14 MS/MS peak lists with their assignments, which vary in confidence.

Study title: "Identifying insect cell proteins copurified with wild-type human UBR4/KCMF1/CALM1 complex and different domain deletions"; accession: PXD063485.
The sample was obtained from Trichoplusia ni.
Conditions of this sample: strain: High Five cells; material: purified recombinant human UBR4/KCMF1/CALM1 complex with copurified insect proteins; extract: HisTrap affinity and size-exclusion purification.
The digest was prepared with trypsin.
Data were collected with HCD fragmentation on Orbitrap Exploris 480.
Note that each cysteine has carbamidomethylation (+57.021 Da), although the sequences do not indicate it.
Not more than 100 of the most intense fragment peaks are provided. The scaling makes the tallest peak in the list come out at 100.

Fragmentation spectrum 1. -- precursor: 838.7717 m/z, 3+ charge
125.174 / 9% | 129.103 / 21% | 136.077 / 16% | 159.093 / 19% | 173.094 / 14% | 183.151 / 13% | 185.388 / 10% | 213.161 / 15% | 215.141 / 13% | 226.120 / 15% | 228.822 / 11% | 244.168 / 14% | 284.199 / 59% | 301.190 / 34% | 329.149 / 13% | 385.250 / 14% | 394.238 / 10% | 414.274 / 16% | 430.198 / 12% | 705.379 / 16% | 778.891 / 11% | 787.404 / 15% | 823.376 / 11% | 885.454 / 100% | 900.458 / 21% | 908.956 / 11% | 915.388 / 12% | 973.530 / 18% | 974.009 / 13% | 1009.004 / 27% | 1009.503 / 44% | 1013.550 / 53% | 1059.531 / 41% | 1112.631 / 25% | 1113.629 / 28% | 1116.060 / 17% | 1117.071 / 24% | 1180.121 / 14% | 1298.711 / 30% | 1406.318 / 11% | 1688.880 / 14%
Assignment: LGILTAEQFDQWVKPENMLGPK
Reliability: near certain
Molecular formula: C115H180N28O33S
Bonds covered: 13 of 21
Neutral mass: 2513.293 Da
Ions assigned:
885.454: y8
284.199: b3
1013.550: y9
1009.503: y17++ isotope
1059.531: y18++
301.190: y3
1298.711: y11
1113.629: y10 isotope
1009.004: y17++
1112.631: y10
900.458: y15-NH3++
129.103: y1-H2O
159.093: immonium W
973.530: b9
1116.060: y19++
414.274: y4
705.379: y12-NH3++
1688.880: y14
244.168: y2
173.094: internal TA
385.250: internal GILT
329.149: internal AEQ
215.141: internal LT
430.198: internal TAEQ
908.956: y15++

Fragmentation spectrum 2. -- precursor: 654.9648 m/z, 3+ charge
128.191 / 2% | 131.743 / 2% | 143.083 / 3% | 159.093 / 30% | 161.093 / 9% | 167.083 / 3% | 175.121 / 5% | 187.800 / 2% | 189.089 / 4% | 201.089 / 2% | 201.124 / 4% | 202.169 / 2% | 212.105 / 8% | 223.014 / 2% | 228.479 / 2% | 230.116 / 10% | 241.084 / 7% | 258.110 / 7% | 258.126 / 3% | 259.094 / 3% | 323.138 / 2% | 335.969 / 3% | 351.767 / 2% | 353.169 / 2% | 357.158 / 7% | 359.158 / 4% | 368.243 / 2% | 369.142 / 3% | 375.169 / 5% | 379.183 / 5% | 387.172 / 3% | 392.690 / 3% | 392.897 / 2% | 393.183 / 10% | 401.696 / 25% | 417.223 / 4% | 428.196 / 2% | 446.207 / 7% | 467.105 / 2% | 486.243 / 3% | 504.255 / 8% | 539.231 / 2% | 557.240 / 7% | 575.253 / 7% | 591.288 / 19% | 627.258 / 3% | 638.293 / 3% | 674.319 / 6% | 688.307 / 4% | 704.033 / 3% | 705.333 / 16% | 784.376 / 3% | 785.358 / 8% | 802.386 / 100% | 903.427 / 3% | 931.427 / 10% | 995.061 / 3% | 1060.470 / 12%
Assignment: TSWAEVTQEEPNSSNQR
Reliability: near certain
Molecular formula: C80H123N25O33
Bonds covered: 13 of 16
Neutral mass: 1961.873 Da
Ions assigned:
802.386: y7
159.093: immonium W
401.696: y7++
591.288: y5
705.333: y6
1060.470: y9
931.427: y8
393.183: y7-NH3++
230.116: internal TQ
161.093: a2
504.255: y4
212.105: internal PN
785.358: y7-NH3
557.240: b5-H2O
241.084: internal EE-H2O
357.158: b3-H2O
446.207: b4
258.110: internal QE
575.253: b5
674.319: b6
375.169: b3
175.121: y1
417.223: y3
688.307: y6-NH3
189.089: b2
359.158: internal TQE
201.124: internal VT
258.126: internal WA
486.243: y4-H2O
903.427: b8
387.172: internal WAE
259.094: internal EE
784.376: y7-H2O
392.690: y7-H2O++
428.196: b4-H2O
201.089: internal AE
353.169: y6++

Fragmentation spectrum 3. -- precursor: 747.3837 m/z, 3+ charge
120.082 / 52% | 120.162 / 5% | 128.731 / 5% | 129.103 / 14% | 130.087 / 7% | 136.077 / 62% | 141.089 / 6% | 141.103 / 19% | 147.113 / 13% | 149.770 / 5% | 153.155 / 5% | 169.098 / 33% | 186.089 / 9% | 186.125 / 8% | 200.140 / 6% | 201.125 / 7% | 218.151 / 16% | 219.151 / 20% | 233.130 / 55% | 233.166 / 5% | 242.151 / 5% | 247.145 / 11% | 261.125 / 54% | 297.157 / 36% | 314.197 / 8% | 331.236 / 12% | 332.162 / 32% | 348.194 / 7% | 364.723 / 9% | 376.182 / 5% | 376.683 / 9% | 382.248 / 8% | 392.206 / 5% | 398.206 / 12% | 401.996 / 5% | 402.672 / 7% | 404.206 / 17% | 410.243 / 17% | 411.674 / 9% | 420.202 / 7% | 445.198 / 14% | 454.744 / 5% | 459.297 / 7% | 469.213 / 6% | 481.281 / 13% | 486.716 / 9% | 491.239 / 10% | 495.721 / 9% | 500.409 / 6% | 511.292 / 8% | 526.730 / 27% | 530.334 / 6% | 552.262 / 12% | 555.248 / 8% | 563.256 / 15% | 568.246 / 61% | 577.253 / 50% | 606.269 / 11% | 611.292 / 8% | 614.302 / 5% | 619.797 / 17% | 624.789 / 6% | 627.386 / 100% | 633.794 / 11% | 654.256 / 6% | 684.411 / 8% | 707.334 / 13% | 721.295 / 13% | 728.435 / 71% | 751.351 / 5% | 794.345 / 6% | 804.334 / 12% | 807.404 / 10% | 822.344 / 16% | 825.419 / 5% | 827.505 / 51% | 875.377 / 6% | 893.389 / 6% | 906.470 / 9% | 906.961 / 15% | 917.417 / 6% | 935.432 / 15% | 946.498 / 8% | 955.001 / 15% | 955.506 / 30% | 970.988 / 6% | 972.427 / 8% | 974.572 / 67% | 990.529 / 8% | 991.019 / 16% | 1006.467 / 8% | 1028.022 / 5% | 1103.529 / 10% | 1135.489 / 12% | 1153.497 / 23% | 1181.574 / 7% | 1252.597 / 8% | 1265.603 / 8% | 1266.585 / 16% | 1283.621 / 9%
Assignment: YPAPAGGHADDTIFVTPAQLAK
Reliability: near certain
Molecular formula: C102H154N26O31
Bonds covered: 17 of 21
Neutral mass: 2239.129 Da
Ions assigned:
627.386: y6
728.435: y7
974.572: y9
136.077: immonium Y
568.246: b12-H2O++
233.130: a2
261.125: b2
120.082: immonium F
827.505: y8
577.253: b12++
297.157: internal PAQ
169.098: internal PA
332.162: b3
955.506: y19++ isotope
526.730: b11++
1153.497: b12
219.151: internal FV-CO
141.103: internal PA-CO
410.243: internal PAQL
1266.585: b13
218.151: y2
955.001: y19++
129.103: y1-H2O
445.198: internal DDTI
707.334: b14++
147.113: y1
481.281: internal PAQLA
331.236: y3
1135.489: b12-H2O
398.206: internal TPAQ
247.145: internal FV
633.794: b13++
491.239: internal PAGGHA
186.089: internal AGG
906.470: y18++
364.723: y7++
314.197: y6++
420.202: internal PAGGH
459.297: y4
348.194: internal FVT
201.125: y2-NH3
130.087: y1-NH3
624.789: b13-H2O++
200.140: y2-H2O
530.334: y5
469.213: b10++
751.351: b8
614.302: b7
376.182: b8++
242.151: internal QL

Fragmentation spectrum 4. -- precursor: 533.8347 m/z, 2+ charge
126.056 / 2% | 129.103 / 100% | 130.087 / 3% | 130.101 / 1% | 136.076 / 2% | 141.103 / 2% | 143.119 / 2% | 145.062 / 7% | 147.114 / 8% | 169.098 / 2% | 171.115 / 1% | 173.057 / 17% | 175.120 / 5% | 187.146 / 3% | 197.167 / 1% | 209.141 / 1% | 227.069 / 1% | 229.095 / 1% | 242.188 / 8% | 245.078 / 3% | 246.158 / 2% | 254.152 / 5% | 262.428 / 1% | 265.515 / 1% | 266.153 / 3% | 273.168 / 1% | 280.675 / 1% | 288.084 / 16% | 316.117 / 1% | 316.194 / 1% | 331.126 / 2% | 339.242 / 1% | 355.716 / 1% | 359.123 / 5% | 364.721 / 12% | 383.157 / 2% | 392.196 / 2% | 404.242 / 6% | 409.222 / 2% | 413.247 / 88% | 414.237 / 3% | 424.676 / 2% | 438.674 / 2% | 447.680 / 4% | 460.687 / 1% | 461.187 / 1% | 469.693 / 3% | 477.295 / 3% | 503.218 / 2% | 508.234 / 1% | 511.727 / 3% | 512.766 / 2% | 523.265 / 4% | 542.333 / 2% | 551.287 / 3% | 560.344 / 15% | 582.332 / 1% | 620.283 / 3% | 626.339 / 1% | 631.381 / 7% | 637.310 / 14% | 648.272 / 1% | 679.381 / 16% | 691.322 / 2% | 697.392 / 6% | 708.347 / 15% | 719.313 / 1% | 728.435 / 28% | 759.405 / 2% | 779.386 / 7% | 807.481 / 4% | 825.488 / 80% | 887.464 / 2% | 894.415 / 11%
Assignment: KLPKPELNK
Reliability: likely
Neutral mass: 1065.655 Da
Ions assigned:
129.103: y1-H2O
413.247: y7++
825.488: y7
728.435: y6
679.381: internal PKPELN
364.721: y6++
242.188: b2
147.114: y1
404.242: y7-H2O++
807.481: y7-H2O
130.087: y1-NH3
355.716: y6-H2O++
582.332: y5-H2O
339.242: b3

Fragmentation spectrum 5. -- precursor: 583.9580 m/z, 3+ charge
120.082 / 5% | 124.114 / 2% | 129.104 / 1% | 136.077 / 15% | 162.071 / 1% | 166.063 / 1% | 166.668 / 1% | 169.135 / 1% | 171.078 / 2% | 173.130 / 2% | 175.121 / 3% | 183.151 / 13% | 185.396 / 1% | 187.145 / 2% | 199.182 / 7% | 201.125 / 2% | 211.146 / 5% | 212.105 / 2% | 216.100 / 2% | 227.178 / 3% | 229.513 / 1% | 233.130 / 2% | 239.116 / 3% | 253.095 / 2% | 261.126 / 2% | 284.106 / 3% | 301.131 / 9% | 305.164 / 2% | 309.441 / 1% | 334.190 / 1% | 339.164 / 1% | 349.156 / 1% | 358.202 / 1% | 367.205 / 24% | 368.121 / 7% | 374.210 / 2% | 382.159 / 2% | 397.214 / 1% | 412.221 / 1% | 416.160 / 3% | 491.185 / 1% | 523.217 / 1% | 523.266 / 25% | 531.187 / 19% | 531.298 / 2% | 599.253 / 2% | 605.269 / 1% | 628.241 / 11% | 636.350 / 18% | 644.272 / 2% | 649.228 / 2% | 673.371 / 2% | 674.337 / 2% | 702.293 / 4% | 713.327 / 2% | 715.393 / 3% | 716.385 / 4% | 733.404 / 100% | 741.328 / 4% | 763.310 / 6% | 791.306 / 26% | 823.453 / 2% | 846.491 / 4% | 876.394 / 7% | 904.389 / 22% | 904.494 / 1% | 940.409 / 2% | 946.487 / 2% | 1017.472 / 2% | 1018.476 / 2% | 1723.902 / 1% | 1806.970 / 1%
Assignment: YHDDPYLIPLSNFR
Reliability: near certain
Molecular formula: C82H116N20O23
Bonds covered: 10 of 13
Neutral mass: 1748.852 Da
Ions assigned:
733.404: y6
791.306: b6
523.266: y4
367.205: y6++
904.389: b7
531.187: b4
636.350: y5
136.077: immonium Y
183.151: internal IP-CO
628.241: b5
301.131: b2
199.182: internal LI-CO
876.394: a7
368.121: internal HDD
763.310: a6
120.082: immonium F
211.146: internal IP
846.491: y7
416.160: b3
175.121: y1
227.178: internal LI
715.393: y6-H2O
305.164: y2-NH3
374.210: internal PYL
253.095: internal HD
201.125: internal LS
1018.476: b8 isotope
1017.472: b8
233.130: internal PY-CO
173.130: internal LS-CO
261.126: internal PY
358.202: y6-H2O++
412.221: internal PLSN
349.156: internal SNF

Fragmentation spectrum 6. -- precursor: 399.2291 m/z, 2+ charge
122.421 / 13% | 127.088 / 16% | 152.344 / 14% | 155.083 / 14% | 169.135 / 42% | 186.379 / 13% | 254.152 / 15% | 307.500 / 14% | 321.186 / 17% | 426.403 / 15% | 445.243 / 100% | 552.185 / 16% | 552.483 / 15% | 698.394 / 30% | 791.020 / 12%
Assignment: VGPVPNSK
Reliability: near certain
Molecular formula: C35H60N10O11
Bonds covered: 4 of 7
Neutral mass: 796.444 Da
Ions assigned:
445.243: y4
698.394: y7
321.186: y6++
127.088: internal GP-CO
254.152: b3
155.083: internal GP

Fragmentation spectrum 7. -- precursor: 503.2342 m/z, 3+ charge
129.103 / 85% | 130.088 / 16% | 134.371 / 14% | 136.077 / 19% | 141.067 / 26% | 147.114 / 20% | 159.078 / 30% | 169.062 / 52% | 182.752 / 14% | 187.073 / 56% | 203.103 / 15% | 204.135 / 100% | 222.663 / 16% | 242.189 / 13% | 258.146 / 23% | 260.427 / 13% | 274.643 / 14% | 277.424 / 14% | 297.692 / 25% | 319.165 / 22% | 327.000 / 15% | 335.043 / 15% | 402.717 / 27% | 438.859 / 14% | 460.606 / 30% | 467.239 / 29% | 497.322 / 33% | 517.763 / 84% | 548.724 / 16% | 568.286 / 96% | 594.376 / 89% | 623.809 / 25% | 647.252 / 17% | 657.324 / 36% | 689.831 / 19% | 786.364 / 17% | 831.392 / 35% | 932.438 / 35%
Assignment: EGGETTETRVEDGK
Reliability: near certain
Molecular formula: C59H98N18O28
Bonds covered: 9 of 13
Neutral mass: 1506.681 Da
Ions assigned:
204.135: y2
568.286: y10++
129.103: y1-H2O
517.763: y9++
187.073: b2
169.062: b2-H2O
159.078: a2
467.239: y8++
402.717: y7++
623.809: y11-H2O++
319.165: y3
147.114: y1
689.831: y13++
130.088: y1-NH3
203.103: internal TT

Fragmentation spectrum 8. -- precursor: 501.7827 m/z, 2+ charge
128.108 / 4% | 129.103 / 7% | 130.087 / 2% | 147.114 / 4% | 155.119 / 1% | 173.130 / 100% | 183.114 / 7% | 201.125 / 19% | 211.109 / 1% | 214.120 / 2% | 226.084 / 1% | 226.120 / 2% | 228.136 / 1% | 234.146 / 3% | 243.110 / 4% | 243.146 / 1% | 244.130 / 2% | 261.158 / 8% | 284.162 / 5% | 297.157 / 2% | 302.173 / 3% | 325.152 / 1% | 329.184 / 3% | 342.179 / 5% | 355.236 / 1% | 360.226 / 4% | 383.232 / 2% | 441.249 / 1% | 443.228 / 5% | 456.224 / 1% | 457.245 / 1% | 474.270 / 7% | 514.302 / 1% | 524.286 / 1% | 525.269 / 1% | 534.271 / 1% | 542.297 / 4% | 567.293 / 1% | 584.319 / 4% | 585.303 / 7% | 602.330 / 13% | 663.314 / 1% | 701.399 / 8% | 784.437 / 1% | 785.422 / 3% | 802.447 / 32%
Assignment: SITVQNVNK
Reliability: near certain
Molecular formula: C42H75N13O15
Bonds covered: 7 of 8
Neutral mass: 1001.551 Da
Ions assigned:
173.130: a2
802.447: y7
201.125: b2
602.330: y5
701.399: y6
261.158: y2
183.114: b2-H2O
585.303: y5-NH3
474.270: y4
129.103: y1-H2O
284.162: b3-H2O
443.228: internal TVQN
342.179: internal VQN
243.110: internal QN
360.226: y3
147.114: y1
302.173: b3
329.184: internal TVQ
785.422: y7-NH3
383.232: b4-H2O
244.130: y2-NH3
130.087: y1-NH3
214.120: internal NV
456.224: internal QNVN
228.136: internal VQ
457.245: y4-NH3
441.249: internal VQNV
243.146: y2-H2O
784.437: y7-H2O

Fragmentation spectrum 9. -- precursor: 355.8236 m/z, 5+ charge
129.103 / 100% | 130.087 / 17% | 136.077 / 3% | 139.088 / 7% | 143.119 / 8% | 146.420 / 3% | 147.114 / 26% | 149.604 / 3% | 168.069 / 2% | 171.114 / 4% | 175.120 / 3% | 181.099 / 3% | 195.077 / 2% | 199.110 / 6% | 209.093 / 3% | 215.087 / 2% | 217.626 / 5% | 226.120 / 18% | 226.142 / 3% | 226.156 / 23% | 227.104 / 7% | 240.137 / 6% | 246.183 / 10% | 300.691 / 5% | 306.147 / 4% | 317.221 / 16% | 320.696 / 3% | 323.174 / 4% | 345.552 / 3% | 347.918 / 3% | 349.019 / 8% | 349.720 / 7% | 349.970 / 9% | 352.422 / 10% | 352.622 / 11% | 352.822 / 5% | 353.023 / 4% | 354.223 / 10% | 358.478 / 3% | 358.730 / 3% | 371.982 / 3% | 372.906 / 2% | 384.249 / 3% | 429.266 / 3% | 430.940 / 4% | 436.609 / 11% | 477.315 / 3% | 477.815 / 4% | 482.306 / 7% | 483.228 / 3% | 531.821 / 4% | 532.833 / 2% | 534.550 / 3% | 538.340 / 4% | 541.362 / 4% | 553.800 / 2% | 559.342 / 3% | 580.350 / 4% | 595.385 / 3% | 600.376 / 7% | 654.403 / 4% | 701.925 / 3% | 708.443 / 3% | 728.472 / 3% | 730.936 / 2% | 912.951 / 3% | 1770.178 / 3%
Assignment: KNPKPEKPKKPSVAVK
Reliability: near certain
Molecular formula: C81H143N23O21
Bonds covered: 8 of 15
Neutral mass: 1774.082 Da
Ions assigned:
129.103: y1-H2O
147.114: y1
226.120: b2-NH3
130.087: y1-NH3
317.221: y3
436.609: y12+++
352.622: p-NH3^5 isotope
352.422: p-NH3^5
246.183: y2
600.376: y6
352.822: p-NH3^5 2nd isotope
300.691: y6++
323.174: b3-NH3
353.023: p-NH3^5 3rd isotope
580.350: internal PKPEK
538.340: internal PKKPS
541.362: y10++
728.472: y7
708.443: internal PEKPKK
477.315: y9++

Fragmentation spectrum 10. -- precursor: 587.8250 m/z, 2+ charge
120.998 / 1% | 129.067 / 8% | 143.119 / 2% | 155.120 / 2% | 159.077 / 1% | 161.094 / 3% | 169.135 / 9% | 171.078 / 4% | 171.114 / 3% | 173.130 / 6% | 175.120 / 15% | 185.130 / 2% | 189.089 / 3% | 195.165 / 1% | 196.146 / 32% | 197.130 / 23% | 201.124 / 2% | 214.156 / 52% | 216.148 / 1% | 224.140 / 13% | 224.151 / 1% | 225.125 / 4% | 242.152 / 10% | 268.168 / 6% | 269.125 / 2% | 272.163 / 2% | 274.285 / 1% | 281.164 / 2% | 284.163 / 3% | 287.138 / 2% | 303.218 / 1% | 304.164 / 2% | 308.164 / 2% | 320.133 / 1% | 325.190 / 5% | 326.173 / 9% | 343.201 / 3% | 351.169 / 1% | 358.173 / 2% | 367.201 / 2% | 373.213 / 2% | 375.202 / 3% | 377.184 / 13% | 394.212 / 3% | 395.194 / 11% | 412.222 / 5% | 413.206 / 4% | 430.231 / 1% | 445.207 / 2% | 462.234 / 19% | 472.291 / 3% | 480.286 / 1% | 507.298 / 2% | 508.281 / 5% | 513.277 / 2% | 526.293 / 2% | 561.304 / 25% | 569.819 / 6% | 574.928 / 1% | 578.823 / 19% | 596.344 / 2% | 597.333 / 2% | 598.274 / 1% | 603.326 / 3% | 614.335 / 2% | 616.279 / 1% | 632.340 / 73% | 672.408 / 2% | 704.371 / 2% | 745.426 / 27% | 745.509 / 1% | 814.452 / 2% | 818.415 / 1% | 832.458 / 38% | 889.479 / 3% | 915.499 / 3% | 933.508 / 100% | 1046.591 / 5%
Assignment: QITSIAVSAER
Reliability: near certain
Molecular formula: C49H87N15O18
Bonds covered: 10 of 10
Neutral mass: 1173.635 Da
Ions assigned:
933.508: y9
632.340: y6
214.156: a2
832.458: y8
745.426: y7
561.304: y5
578.823: p-H2O++
462.234: y4
175.120: y1
224.140: b2-H2O
242.152: b2
326.173: b3-NH3
173.130: internal SI-CO
412.222: b4-H2O
325.190: b3-H2O
1046.591: y10
225.125: b2-NH3
171.078: internal TS-H2O
413.206: b4-NH3
375.202: y3
915.499: y9-H2O
161.094: internal TS-CO
343.201: b3
189.089: internal TS
171.114: internal AV
597.333: b6-NH3
596.344: b6-H2O
445.207: y4-NH3
287.138: y2-NH3
201.124: internal SI
185.130: internal IA
373.213: y7++
614.335: y6-H2O
526.293: b5-NH3
272.163: internal SIA
304.164: y2
814.452: y8-H2O
143.119: internal AV-CO
358.173: y3-NH3
308.164: y6-NH3++
430.231: b4
159.077: internal SA

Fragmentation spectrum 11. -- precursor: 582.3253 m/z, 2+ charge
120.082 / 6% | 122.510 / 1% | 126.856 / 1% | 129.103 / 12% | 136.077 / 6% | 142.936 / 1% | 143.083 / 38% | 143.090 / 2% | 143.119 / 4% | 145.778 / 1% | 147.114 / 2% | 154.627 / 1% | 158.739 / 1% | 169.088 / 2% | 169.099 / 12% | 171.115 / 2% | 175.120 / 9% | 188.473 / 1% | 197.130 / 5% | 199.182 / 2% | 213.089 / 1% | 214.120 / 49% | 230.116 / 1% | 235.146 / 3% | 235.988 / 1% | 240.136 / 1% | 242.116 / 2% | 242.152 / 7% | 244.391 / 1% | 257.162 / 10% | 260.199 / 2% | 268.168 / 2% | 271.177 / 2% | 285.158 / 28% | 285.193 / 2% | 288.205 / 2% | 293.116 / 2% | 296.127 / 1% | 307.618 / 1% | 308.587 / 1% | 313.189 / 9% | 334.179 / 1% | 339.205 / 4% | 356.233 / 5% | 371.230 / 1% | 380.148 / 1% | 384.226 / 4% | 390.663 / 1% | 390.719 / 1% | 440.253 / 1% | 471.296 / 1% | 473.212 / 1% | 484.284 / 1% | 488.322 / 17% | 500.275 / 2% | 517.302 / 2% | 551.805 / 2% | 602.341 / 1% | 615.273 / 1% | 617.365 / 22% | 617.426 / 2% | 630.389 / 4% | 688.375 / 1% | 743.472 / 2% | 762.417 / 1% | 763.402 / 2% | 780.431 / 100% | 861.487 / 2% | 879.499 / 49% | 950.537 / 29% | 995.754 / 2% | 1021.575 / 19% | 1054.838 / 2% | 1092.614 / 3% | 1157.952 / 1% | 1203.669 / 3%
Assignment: AAAAVYESLLR
Reliability: near certain
Molecular formula: C52H86N14O16
Bonds covered: 9 of 10
Neutral mass: 1162.636 Da
Ions assigned:
780.431: y6
879.499: y7
214.120: b3
143.083: b2
950.537: y8
285.158: b4
617.365: y5
1021.575: y9
488.322: y4
257.162: a4
175.120: y1
313.189: internal AAAV
242.152: internal AAV
136.077: immonium Y
356.233: a5
384.226: b5
143.119: internal AV-CO
1092.614: y10
293.116: internal YE
271.177: y2-NH3
861.487: y7-H2O
288.205: y2
171.115: internal AV
763.402: y6-NH3
380.148: internal YES
390.719: y6++
334.179: internal AVY
762.417: y6-H2O
440.253: y7++
471.296: y4-NH3

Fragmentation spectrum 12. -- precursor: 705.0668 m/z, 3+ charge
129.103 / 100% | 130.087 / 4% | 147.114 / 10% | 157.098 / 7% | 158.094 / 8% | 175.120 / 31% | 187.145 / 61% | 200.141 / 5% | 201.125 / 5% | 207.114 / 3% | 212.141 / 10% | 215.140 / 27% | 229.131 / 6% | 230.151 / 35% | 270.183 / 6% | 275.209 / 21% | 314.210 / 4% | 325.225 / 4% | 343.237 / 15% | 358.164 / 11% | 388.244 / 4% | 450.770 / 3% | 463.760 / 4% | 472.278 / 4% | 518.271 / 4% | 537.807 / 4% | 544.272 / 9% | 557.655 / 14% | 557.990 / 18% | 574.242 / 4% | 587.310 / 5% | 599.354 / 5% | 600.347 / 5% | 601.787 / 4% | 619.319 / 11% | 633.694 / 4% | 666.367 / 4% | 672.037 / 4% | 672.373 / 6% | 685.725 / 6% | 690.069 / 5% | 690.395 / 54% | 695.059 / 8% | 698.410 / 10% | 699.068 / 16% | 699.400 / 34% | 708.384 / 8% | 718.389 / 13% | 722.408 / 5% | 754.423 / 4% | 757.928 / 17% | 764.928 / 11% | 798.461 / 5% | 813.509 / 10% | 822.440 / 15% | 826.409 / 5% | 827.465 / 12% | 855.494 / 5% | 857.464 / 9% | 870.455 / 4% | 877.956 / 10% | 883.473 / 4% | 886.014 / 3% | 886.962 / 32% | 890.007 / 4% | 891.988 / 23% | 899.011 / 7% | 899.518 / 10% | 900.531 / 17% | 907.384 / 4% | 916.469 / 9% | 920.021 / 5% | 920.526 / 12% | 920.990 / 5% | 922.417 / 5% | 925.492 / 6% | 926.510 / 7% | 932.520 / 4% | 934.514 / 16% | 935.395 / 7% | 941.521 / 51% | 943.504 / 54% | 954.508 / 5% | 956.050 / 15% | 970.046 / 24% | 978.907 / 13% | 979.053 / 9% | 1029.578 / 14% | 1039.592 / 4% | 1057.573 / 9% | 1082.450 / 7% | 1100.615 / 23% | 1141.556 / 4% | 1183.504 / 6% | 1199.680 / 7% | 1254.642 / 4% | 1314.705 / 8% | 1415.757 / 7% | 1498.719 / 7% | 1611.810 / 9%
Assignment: TIVERAQQLSIRVTNSAAR
Reliability: near certain
Molecular formula: C88H157N31O29
Bonds covered: 12 of 18
Neutral mass: 2112.179 Da
Ions assigned:
187.145: a2
941.521: y17-NH3++
699.400: p-NH3+++
175.120: y1
215.140: b2
970.046: b18++
891.988: y16-NH3++
757.928: y14++
699.068: p-H2O+++
718.389: y7
827.465: y15-NH3++
619.319: y6
899.518: b16++ isotope
698.410: b12++
857.464: y8-NH3
1057.573: y10-NH3
158.094: y1-NH3
926.510: b8
899.011: b16++
229.131: y2-NH3
599.354: b5
722.408: y13++
855.494: b15++
633.694: y17+++
537.807: y10++
314.210: b3
1039.592: b9
463.760: b8++
518.271: y5
890.007: b16-H2O++

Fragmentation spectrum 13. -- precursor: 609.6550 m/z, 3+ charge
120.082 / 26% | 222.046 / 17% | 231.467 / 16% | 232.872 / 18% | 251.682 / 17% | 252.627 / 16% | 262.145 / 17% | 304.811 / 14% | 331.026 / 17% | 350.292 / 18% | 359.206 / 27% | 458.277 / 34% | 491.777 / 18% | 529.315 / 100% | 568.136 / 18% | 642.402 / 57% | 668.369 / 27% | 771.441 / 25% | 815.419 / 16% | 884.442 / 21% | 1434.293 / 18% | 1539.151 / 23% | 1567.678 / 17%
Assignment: TPQEVITDATEIAVSPR
Reliability: very likely
Molecular formula: C78H131N21O29
Bonds covered: 7 of 16
Neutral mass: 1825.943 Da
Ions assigned:
529.315: y5
642.402: y6
458.277: y4
359.206: y3
668.369: b6
771.441: y7
884.442: b8

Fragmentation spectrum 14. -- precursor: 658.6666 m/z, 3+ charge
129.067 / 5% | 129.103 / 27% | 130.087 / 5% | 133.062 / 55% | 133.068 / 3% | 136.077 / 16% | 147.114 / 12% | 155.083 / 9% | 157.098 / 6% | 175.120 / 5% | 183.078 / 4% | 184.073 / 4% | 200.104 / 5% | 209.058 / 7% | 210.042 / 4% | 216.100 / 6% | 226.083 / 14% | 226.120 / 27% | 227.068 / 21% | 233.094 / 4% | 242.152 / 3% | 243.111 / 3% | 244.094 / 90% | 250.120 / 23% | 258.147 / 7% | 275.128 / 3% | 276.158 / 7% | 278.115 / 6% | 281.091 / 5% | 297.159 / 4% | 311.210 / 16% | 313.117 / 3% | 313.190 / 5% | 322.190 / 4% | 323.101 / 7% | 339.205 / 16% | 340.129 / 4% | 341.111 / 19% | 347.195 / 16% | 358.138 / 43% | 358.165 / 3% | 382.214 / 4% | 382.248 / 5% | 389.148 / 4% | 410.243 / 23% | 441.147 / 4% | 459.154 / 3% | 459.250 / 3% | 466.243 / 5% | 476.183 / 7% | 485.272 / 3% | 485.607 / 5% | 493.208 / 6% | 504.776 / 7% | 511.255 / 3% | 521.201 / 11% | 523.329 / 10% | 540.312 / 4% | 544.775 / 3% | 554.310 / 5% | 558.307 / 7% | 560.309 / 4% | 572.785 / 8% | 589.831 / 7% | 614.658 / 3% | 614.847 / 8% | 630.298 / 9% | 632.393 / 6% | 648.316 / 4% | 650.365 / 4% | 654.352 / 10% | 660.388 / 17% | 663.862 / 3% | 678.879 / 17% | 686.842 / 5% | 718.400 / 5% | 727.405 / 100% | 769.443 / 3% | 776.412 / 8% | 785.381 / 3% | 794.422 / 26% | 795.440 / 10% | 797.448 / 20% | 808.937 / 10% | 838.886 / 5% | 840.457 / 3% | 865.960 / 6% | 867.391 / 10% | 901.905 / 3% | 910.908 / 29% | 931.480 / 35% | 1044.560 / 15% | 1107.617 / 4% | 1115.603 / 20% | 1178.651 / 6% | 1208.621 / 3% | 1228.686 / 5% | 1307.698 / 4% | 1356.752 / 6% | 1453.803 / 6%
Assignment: DQNYPGAIAIHHPNVAEK
Reliability: near certain
Molecular formula: C87H132N26O27
Bonds covered: 14 of 17
Neutral mass: 1972.978 Da
Ions assigned:
727.405: y14++
244.094: b2
358.138: b3
931.480: y8
129.103: y1-H2O
226.120: internal PGA
794.422: y7
250.120: internal NY-CO
410.243: internal PGAIA
227.068: b2-NH3
1115.603: y10
341.111: b3-NH3
678.879: y13++
136.077: immonium Y
339.205: internal PGAI
347.195: y3
1044.560: y9
226.083: b2-H2O
147.114: y1
521.201: b4
808.937: y15++
523.329: internal PGAIAI
155.083: internal PG
776.412: y7-H2O
614.847: y11++
276.158: y2
258.147: y2-H2O
558.307: y10++
493.208: a4
1453.803: y14
1356.752: y13
865.960: y16++
216.100: a2
278.115: internal NY
313.190: internal GAIA
1228.686: y11
129.067: internal GA
130.087: y1-NH3
718.400: y14-H2O++
466.243: y8++
560.309: y5
340.129: b3-H2O
382.214: internal PNVA
650.365: y12++
322.190: internal AIH
459.250: internal AIHH
242.152: internal GAI
275.128: internal HH
511.255: internal PNVAE
243.111: internal QN